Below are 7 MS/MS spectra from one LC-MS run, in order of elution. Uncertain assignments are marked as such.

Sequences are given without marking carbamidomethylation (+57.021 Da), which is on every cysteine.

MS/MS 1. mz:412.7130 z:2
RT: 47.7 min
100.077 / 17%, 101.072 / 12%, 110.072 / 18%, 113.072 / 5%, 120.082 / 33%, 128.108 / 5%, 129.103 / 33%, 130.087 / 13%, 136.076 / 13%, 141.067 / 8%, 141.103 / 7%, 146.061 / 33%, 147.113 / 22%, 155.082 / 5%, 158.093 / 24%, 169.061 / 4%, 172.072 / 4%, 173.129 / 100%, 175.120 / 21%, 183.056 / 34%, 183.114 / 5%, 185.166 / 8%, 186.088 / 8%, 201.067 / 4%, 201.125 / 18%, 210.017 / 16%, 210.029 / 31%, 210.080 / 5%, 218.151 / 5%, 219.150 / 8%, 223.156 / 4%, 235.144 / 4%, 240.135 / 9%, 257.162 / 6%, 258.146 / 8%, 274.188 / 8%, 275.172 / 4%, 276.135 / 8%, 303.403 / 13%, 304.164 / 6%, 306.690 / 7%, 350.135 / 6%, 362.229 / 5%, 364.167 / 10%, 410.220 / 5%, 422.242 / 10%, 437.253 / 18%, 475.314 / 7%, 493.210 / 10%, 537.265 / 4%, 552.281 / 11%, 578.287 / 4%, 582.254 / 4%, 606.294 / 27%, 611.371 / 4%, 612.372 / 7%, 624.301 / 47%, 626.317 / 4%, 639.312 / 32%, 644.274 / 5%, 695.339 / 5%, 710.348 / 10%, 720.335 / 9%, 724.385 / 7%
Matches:
1) TVSDFQK: 0.99
Peaks accounted for:
100.077 / 17% (?), 101.072 / 12% (imm Q), 110.072 / 18% (?), 113.072 / 5% (?), 120.082 / 33% (imm F), 128.108 / 5% (?), 129.103 / 33% (y1-18), 130.087 / 13% (y1-17), 136.076 / 13% (?), 141.067 / 8% (?), 141.103 / 7% (?), 146.061 / 33% (?), 147.113 / 22% (y1), 155.082 / 5% (?), 158.093 / 24% (?), 169.061 / 4% (?), 172.072 / 4% (?), 173.129 / 100% (a2), 175.120 / 21% (?), 183.056 / 34% (?), 183.114 / 5% (b2-18), 185.166 / 8% (?), 186.088 / 8% (?), 201.067 / 4% (?), 201.125 / 18% (b2), 210.017 / 16% (?), 210.029 / 31% (?), 210.080 / 5% (?), 218.151 / 5% (?), 219.150 / 8% (?), 223.156 / 4% (?), 235.144 / 4% (?), 240.135 / 9% (?), 257.162 / 6% (y2-18), 258.146 / 8% (y2-17), 274.188 / 8% (?), 275.172 / 4% (y2), 276.135 / 8% (?), 303.403 / 13% (?), 304.164 / 6% (?), 306.690 / 7% (?), 350.135 / 6% (int. SDF), 362.229 / 5% (?), 364.167 / 10% (?), 410.220 / 5% (?), 422.242 / 10% (y3), 437.253 / 18% (?), 475.314 / 7% (?), 493.210 / 10% (?), 537.265 / 4% (y4), 552.281 / 11% (?), 578.287 / 4% (?), 582.254 / 4% (?), 606.294 / 27% (y5-18), 611.371 / 4% (?), 612.372 / 7% (?), 624.301 / 47% (y5), 626.317 / 4% (?), 639.312 / 32% (?), 644.274 / 5% (?), 695.339 / 5% (?), 710.348 / 10% (?), 720.335 / 9% (?), 724.385 / 7% (?)
Further peaks fit a co-eluting peptide: NASDYVR, 2+, precursor 412.70. Ions: y1 175.120, b2 186.088, y2 274.188, y3 437.253, y4 552.281, y5 639.312, y6 710.348

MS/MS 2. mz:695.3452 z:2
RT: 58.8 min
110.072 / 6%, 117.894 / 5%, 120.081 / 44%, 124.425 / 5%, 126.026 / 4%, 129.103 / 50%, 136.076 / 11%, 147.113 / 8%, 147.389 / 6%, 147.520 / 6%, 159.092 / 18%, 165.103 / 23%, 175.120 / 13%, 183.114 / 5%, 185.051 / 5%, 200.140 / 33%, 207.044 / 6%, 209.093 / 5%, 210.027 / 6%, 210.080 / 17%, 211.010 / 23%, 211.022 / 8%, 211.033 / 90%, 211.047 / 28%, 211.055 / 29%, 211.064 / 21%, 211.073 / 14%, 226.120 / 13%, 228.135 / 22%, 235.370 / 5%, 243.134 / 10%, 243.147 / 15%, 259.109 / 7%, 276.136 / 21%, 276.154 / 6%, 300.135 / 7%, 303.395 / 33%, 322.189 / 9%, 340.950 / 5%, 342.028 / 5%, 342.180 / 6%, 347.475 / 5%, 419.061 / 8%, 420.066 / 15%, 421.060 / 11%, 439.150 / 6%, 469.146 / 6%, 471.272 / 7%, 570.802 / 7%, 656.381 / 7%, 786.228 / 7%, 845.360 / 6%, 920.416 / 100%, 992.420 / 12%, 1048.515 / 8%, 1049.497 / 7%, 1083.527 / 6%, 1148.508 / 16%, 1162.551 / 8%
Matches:
1) NLNKPENEEFR: 0.99
Peaks accounted for:
110.072 / 6% (?), 117.894 / 5% (?), 120.081 / 44% (imm F), 124.425 / 5% (?), 126.026 / 4% (?), 129.103 / 50% (?), 136.076 / 11% (?), 147.113 / 8% (?), 147.389 / 6% (?), 147.520 / 6% (?), 159.092 / 18% (?), 165.103 / 23% (?), 175.120 / 13% (y1), 183.114 / 5% (?), 185.051 / 5% (?), 200.140 / 33% (a2), 207.044 / 6% (?), 209.093 / 5% (?), 210.027 / 6% (?), 210.080 / 17% (?), 211.010 / 23% (?), 211.022 / 8% (?), 211.033 / 90% (?), 211.047 / 28% (?), 211.055 / 29% (?), 211.064 / 21% (?), 211.073 / 14% (?), 226.120 / 13% (?), 228.135 / 22% (b2), 235.370 / 5% (?), 243.134 / 10% (?), 243.147 / 15% (?), 259.109 / 7% (?), 276.136 / 21% (?), 276.154 / 6% (?), 300.135 / 7% (?), 303.395 / 33% (?), 322.189 / 9% (y2), 340.950 / 5% (?), 342.028 / 5% (?), 342.180 / 6% (b3), 347.475 / 5% (?), 419.061 / 8% (?), 420.066 / 15% (?), 421.060 / 11% (?), 439.150 / 6% (?), 469.146 / 6% (?), 471.272 / 7% (?), 570.802 / 7% (?), 656.381 / 7% (?), 786.228 / 7% (?), 845.360 / 6% (?), 920.416 / 100% (y7), 992.420 / 12% (?), 1048.515 / 8% (y8), 1049.497 / 7% (?), 1083.527 / 6% (?), 1148.508 / 16% (?), 1162.551 / 8% (y9)

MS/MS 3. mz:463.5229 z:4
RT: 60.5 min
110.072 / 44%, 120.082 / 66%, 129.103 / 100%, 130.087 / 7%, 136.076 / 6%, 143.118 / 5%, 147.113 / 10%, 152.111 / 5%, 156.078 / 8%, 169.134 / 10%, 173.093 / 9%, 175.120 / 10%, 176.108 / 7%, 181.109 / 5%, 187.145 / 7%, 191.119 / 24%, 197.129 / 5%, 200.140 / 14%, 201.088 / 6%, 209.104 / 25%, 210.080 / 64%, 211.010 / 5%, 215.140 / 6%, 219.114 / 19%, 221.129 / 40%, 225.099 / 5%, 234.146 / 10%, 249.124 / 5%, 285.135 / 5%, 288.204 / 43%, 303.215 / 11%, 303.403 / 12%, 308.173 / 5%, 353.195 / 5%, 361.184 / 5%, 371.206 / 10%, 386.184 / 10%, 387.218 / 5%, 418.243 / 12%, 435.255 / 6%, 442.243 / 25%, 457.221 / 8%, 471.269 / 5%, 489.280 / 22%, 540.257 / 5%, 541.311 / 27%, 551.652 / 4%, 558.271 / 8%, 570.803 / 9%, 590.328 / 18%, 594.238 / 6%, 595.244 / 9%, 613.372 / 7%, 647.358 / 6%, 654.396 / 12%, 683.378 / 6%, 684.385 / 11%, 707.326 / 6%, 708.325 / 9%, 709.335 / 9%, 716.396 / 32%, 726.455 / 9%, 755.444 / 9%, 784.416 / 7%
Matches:
1) AKVMRPGKDITLVAHSK: 0.99
Peaks accounted for:
110.072 / 44% (imm H), 120.082 / 66% (?), 129.103 / 100% (y1-18), 130.087 / 7% (y1-17), 136.076 / 6% (?), 143.118 / 5% (?), 147.113 / 10% (y1), 152.111 / 5% (?), 156.078 / 8% (?), 169.134 / 10% (?), 173.093 / 9% (?), 175.120 / 10% (?), 176.108 / 7% (?), 181.109 / 5% (y5^3), 187.145 / 7% (?), 191.119 / 24% (?), 197.129 / 5% (?), 200.140 / 14% (b2), 201.088 / 6% (?), 209.104 / 25% (?), 210.080 / 64% (?), 211.010 / 5% (?), 215.140 / 6% (?), 219.114 / 19% (?), 221.129 / 40% (?), 225.099 / 5% (?), 234.146 / 10% (y2), 249.124 / 5% (?), 285.135 / 5% (?), 288.204 / 43% (?), 303.215 / 11% (?), 303.403 / 12% (?), 308.173 / 5% (int. VAH), 353.195 / 5% (y3-18), 361.184 / 5% (?), 371.206 / 10% (y3), 386.184 / 10% (?), 387.218 / 5% (int. VMR), 418.243 / 12% (?), 435.255 / 6% (?), 442.243 / 25% (y4), 457.221 / 8% (?), 471.269 / 5% (?), 489.280 / 22% (?), 540.257 / 5% (?), 541.311 / 27% (y5), 551.652 / 4% (?), 558.271 / 8% (?), 570.803 / 9% (?), 590.328 / 18% (?), 594.238 / 6% (?), 595.244 / 9% (?), 613.372 / 7% (?), 647.358 / 6% (?), 654.396 / 12% (y6), 683.378 / 6% (?), 684.385 / 11% (?), 707.326 / 6% (?), 708.325 / 9% (?), 709.335 / 9% (?), 716.396 / 32% (?), 726.455 / 9% (?), 755.444 / 9% (y7), 784.416 / 7% (?)

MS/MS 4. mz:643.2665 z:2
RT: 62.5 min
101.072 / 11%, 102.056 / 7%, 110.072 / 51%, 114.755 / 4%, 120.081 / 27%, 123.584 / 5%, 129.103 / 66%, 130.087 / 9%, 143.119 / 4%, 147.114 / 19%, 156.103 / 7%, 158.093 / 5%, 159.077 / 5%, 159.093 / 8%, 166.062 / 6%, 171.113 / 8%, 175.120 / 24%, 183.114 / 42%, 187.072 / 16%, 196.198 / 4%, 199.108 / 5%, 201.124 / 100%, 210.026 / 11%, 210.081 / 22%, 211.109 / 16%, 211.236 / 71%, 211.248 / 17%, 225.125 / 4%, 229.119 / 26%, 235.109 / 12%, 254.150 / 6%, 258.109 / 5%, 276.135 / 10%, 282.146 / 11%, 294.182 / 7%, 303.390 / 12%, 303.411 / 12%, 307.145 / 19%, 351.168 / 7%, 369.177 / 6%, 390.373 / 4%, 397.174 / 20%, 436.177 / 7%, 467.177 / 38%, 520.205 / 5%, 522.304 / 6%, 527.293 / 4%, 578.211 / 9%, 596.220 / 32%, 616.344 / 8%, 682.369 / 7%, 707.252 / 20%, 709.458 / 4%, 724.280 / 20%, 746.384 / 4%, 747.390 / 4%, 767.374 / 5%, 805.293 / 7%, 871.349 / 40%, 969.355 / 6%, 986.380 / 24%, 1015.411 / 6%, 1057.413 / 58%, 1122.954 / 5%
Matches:
1) EVADFQECCK: 0.99
Peaks accounted for:
101.072 / 11% (imm Q), 102.056 / 7% (a1), 110.072 / 51% (?), 114.755 / 4% (?), 120.081 / 27% (imm F), 123.584 / 5% (?), 129.103 / 66% (y1-18), 130.087 / 9% (y1-17), 143.119 / 4% (int. VA-28), 147.114 / 19% (y1), 156.103 / 7% (?), 158.093 / 5% (?), 159.077 / 5% (int. AD-28), 159.093 / 8% (?), 166.062 / 6% (?), 171.113 / 8% (int. VA), 175.120 / 24% (?), 183.114 / 42% (?), 187.072 / 16% (int. AD), 196.198 / 4% (?), 199.108 / 5% (?), 201.124 / 100% (a2), 210.026 / 11% (?), 210.081 / 22% (?), 211.109 / 16% (b2-18), 211.236 / 71% (?), 211.248 / 17% (?), 225.125 / 4% (?), 229.119 / 26% (b2), 235.109 / 12% (?), 254.150 / 6% (?), 258.109 / 5% (int. QE), 276.135 / 10% (int. FQ), 282.146 / 11% (b3-18), 294.182 / 7% (?), 303.390 / 12% (?), 303.411 / 12% (?), 307.145 / 19% (y2), 351.168 / 7% (?), 369.177 / 6% (?), 390.373 / 4% (?), 397.174 / 20% (b4-18), 436.177 / 7% (y6^2), 467.177 / 38% (y3), 520.205 / 5% (y8-18^2), 522.304 / 6% (?), 527.293 / 4% (?), 578.211 / 9% (y4-18), 596.220 / 32% (y4), 616.344 / 8% (?), 682.369 / 7% (?), 707.252 / 20% (y5-17), 709.458 / 4% (?), 724.280 / 20% (y5), 746.384 / 4% (?), 747.390 / 4% (?), 767.374 / 5% (?), 805.293 / 7% (?), 871.349 / 40% (y6), 969.355 / 6% (y7-17), 986.380 / 24% (y7), 1015.411 / 6% (?), 1057.413 / 58% (y8), 1122.954 / 5% (?)

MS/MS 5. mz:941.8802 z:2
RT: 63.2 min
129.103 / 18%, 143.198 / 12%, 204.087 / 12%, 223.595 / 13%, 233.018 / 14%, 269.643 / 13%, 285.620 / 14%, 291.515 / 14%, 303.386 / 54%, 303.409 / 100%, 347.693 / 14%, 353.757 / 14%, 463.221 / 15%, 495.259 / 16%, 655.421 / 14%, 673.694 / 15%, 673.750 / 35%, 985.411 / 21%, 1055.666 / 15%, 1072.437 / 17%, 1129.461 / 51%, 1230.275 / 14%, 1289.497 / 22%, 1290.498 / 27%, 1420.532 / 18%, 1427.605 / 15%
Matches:
1) ITTM(+15.99)MCGSCSNENAYK: 0.90
Peaks accounted for:
129.103 / 18% (y1-18), 143.198 / 12% (?), 204.087 / 12% (?), 223.595 / 13% (?), 233.018 / 14% (?), 269.643 / 13% (?), 285.620 / 14% (?), 291.515 / 14% (?), 303.386 / 54% (?), 303.409 / 100% (?), 347.693 / 14% (?), 353.757 / 14% (?), 463.221 / 15% (b4), 495.259 / 16% (y4), 655.421 / 14% (?), 673.694 / 15% (?), 673.750 / 35% (?), 985.411 / 21% (y8), 1055.666 / 15% (?), 1072.437 / 17% (y9), 1129.461 / 51% (y10), 1230.275 / 14% (?), 1289.497 / 22% (y11), 1290.498 / 27% (y11 iso1), 1420.532 / 18% (y12), 1427.605 / 15% (?)

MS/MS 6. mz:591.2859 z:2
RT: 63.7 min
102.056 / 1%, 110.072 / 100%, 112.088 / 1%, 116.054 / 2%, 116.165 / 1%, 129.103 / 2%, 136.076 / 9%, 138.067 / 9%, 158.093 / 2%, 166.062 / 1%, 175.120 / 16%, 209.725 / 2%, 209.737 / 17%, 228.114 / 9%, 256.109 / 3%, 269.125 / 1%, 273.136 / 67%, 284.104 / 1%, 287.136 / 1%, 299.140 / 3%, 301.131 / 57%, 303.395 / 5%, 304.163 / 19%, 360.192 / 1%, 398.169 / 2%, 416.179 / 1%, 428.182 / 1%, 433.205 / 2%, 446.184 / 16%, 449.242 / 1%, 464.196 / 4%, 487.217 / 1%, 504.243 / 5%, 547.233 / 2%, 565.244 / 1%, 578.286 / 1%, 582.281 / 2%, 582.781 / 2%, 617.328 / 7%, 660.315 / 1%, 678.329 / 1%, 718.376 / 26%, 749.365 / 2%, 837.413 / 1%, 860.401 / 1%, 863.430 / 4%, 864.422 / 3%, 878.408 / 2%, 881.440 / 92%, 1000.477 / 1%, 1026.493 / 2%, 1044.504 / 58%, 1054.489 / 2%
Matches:
1) HYYTLAEER: 0.99
Peaks accounted for:
102.056 / 1% (imm E), 110.072 / 100% (imm H), 112.088 / 1% (imm R-17), 116.054 / 2% (?), 116.165 / 1% (?), 129.103 / 2% (?), 136.076 / 9% (imm Y), 138.067 / 9% (?), 158.093 / 2% (y1-17), 166.062 / 1% (?), 175.120 / 16% (y1), 209.725 / 2% (?), 209.737 / 17% (?), 228.114 / 9% (?), 256.109 / 3% (?), 269.125 / 1% (?), 273.136 / 67% (a2), 284.104 / 1% (?), 287.136 / 1% (y2-17), 299.140 / 3% (?), 301.131 / 57% (b2), 303.395 / 5% (?), 304.163 / 19% (y2), 360.192 / 1% (?), 398.169 / 2% (?), 416.179 / 1% (y3-17), 428.182 / 1% (int. YYT), 433.205 / 2% (y3), 446.184 / 16% (b3-18), 449.242 / 1% (int. YTLA), 464.196 / 4% (b3), 487.217 / 1% (y4-17), 504.243 / 5% (y4), 547.233 / 2% (b4-18), 565.244 / 1% (b4), 578.286 / 1% (?), 582.281 / 2% (prec-18^2), 582.781 / 2% (prec-18^2 iso1), 617.328 / 7% (y5), 660.315 / 1% (b5-18), 678.329 / 1% (b5), 718.376 / 26% (y6), 749.365 / 2% (b6), 837.413 / 1% (?), 860.401 / 1% (b7-18), 863.430 / 4% (y7-18), 864.422 / 3% (?), 878.408 / 2% (b7), 881.440 / 92% (y7), 1000.477 / 1% (?), 1026.493 / 2% (y8-18), 1044.504 / 58% (y8), 1054.489 / 2% (?)

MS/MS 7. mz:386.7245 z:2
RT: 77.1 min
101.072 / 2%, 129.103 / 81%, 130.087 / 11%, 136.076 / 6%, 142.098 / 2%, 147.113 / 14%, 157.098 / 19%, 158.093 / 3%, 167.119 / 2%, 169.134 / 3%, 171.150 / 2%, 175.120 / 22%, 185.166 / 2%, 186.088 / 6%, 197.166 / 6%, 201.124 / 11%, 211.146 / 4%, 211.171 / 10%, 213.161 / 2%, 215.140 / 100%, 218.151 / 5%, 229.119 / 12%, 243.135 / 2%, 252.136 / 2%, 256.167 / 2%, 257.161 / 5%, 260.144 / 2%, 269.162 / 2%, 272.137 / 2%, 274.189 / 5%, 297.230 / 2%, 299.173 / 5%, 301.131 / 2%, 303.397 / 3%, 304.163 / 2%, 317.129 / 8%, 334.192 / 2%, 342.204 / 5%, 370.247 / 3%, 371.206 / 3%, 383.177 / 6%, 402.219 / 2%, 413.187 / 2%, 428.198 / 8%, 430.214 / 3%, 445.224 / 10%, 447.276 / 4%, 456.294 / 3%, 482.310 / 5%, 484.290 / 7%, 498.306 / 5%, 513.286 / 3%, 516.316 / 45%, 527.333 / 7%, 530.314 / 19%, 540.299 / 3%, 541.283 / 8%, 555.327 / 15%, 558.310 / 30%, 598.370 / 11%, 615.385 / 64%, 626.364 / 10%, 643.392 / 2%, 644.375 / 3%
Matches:
1) KMGQIPV: 0.80
Peaks accounted for:
101.072 / 2% (imm Q), 129.103 / 81% (?), 130.087 / 11% (?), 136.076 / 6% (?), 142.098 / 2% (?), 147.113 / 14% (?), 157.098 / 19% (?), 158.093 / 3% (?), 167.119 / 2% (?), 169.134 / 3% (?), 171.150 / 2% (?), 175.120 / 22% (?), 185.166 / 2% (?), 186.088 / 6% (?), 197.166 / 6% (?), 201.124 / 11% (?), 211.146 / 4% (?), 211.171 / 10% (?), 213.161 / 2% (?), 215.140 / 100% (y2), 218.151 / 5% (?), 229.119 / 12% (?), 243.135 / 2% (?), 252.136 / 2% (?), 256.167 / 2% (?), 257.161 / 5% (?), 260.144 / 2% (b2), 269.162 / 2% (?), 272.137 / 2% (?), 274.189 / 5% (?), 297.230 / 2% (?), 299.173 / 5% (int. GQI), 301.131 / 2% (?), 303.397 / 3% (?), 304.163 / 2% (?), 317.129 / 8% (int. MGQ), 334.192 / 2% (?), 342.204 / 5% (?), 370.247 / 3% (?), 371.206 / 3% (?), 383.177 / 6% (?), 402.219 / 2% (?), 413.187 / 2% (?), 428.198 / 8% (b4-17), 430.214 / 3% (int. MGQI), 445.224 / 10% (b4), 447.276 / 4% (?), 456.294 / 3% (?), 482.310 / 5% (?), 484.290 / 7% (?), 498.306 / 5% (?), 513.286 / 3% (?), 516.316 / 45% (?), 527.333 / 7% (?), 530.314 / 19% (a5), 540.299 / 3% (b5-18), 541.283 / 8% (b5-17), 555.327 / 15% (?), 558.310 / 30% (b5), 598.370 / 11% (?), 615.385 / 64% (?), 626.364 / 10% (?), 643.392 / 2% (?), 644.375 / 3% (?)

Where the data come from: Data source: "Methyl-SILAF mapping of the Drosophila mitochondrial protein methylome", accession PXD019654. Species: Drosophila melanogaster. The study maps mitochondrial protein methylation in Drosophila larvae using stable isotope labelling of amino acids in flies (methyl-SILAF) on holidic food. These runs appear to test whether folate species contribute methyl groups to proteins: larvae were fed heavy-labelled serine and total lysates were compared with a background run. The peptides result from digestion with trypsin. Fragmentation technique: HCD.